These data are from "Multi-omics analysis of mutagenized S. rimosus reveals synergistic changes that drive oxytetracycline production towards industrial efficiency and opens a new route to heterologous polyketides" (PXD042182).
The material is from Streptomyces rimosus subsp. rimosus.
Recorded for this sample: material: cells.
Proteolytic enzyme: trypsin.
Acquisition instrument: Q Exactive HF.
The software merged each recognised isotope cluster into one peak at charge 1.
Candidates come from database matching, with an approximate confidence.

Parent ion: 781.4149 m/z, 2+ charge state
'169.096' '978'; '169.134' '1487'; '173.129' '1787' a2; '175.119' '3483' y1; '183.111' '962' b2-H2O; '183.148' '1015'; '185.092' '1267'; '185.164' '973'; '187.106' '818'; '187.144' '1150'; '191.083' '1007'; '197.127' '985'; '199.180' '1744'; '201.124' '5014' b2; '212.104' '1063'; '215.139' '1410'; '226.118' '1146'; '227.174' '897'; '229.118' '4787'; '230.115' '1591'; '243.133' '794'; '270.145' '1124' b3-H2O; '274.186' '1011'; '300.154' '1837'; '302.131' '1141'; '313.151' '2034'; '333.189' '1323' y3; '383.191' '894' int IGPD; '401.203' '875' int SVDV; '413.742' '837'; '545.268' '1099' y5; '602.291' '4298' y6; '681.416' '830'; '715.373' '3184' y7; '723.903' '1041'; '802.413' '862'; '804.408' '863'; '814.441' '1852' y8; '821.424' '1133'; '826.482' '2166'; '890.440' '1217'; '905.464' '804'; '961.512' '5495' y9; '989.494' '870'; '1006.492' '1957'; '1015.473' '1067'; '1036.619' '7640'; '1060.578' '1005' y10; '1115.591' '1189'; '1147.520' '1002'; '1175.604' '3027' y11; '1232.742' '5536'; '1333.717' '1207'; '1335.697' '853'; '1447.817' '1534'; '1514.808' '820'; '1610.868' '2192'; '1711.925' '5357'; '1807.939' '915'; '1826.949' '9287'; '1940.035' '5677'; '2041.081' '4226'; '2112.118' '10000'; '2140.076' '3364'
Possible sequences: {"SLSVDVFVIGPDGTR": "near certain, 99%"}
Formula: C69H112N18O23 | Theoretical neutral mass: 1560.8148 Da | Share of listed intensity explained: 25% | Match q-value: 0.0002 | From protein: DUF1877 family protein (SRIMR7_33290, A0ABY3Z9P7) | Observed mass: 1560.815 Da | Stretches of unproven order: S1-L2, S3-V4, P11-D12, G13-T14